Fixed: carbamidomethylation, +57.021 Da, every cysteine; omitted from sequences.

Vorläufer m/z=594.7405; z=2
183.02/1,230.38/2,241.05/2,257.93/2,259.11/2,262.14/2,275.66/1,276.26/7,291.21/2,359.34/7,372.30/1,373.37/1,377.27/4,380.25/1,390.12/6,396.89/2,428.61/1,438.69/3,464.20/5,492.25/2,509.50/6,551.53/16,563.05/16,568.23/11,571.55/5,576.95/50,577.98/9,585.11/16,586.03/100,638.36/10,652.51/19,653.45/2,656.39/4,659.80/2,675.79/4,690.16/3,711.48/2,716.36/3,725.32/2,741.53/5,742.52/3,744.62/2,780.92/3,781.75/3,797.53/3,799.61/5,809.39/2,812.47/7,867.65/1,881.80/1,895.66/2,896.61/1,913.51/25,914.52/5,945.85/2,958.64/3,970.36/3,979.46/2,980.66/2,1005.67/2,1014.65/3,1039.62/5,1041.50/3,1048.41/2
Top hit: CDNFTSSW(ox)R
Match confidence: 90%
Close rivals: none
Monoisotopic mass: 1187.4666 Da
Precursor mass error: -0.1 ppm
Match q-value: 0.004
Order taken from the database: C1-D2
Annotated peaks: 377.27 is y2, 464.20 is y3, 551.53 is y4, 652.51 is y5, 799.61 is y6, 913.51 is y7, 390.12 is b3, 638.36 is b5, 812.47 is b7, 1014.65 is b8, 359.34 is y2-H2O, 586.03 is p-H2O^2, 653.45 is y5 M+1, 914.52 is y7 M+1

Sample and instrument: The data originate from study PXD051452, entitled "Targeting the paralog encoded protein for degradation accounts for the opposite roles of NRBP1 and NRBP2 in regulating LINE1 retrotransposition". The sample was prepared from Homo sapiens. Sample conditions: strain: MCF-7; material: cells; extract: immunoprecipitate, in-gel trypsin digest. The enzyme used for digestion was trypsin. Low-resolution MS/MS; allow 0.5 m/z on fragment masses.